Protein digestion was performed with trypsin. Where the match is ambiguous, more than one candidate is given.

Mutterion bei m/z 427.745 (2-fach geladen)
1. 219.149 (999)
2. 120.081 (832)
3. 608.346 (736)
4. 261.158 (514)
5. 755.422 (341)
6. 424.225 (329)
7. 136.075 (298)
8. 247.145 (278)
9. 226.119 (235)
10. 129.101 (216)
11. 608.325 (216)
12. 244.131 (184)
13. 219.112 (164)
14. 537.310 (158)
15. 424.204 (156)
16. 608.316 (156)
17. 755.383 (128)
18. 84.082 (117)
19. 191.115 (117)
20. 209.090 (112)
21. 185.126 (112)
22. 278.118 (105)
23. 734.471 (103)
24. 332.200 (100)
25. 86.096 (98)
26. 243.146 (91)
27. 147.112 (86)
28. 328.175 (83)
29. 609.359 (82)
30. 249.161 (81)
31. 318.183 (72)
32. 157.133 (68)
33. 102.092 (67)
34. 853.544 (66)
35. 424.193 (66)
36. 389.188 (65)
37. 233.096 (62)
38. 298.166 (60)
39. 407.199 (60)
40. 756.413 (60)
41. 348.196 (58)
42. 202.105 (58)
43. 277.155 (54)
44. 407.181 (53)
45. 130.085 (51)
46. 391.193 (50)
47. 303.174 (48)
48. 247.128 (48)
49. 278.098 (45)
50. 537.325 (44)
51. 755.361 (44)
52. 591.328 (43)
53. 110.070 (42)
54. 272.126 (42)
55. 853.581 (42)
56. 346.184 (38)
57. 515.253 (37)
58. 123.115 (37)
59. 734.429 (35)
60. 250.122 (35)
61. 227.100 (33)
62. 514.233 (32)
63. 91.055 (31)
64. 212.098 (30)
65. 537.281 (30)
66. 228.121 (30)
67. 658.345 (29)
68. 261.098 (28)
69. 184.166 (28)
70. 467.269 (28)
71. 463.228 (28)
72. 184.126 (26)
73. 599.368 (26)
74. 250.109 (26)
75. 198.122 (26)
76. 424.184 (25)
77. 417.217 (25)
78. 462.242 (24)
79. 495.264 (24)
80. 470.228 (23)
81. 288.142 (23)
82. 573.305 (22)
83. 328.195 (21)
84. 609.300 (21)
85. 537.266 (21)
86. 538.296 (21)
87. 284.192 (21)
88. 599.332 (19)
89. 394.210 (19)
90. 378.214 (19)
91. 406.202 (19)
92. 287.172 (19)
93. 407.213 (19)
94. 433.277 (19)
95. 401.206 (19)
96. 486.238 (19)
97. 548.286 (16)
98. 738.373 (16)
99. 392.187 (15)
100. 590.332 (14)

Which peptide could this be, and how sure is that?
VFALYNK
Posterior probability: 0.99

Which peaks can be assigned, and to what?
| m/z | ion |
|---|---|
| 84.08 | imm K-17 |
| 86.10 | imm L/I |
| 120.08 | imm F |
| 129.10 | y_1-18 |
| 130.09 | y_1-17 |
| 136.08 | imm Y |
| 147.11 | y_1 |
| 157.13 | AL-28 internal |
| 185.13 | AL internal |
| 219.11 | FA internal |
| 219.15 | a_2 |
| 243.15 | y_2-18 |
| 244.13 | y_2-17 |
| 247.15 | b_2 |
| 249.16 | LY-28 internal |
| 250.12 | YN-28 internal |
| 261.16 | y_2 |
| 277.16 | LY internal |
| 278.12 | YN internal |
| 318.18 | b_3 |
| 332.20 | FAL internal |
| 348.20 | ALY internal |
| 378.21 | y_6(2+) |
| 407.20 | y_3-17 |
| 424.23 | y_3 |
| 462.24 | ALYN internal |
| 495.26 | FALY internal |
| 537.31 | y_4 |
| 591.33 | y_5-17 |
| 608.35 | y_5 |
| 609.36 | y_5+i |
| 738.37 | y_6-17 |
| 755.42 | y_6 |
| 756.41 | y_6+i |

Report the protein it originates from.
Nidogen 2 L homeolog isoform X1 (nid2.L, A0A8J0TF48), residues 813 to 819; it is shared, with other genes numbering 1.

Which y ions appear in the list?
y1, y2, y3, y4, y5 and y6.

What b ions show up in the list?
b2 and b3.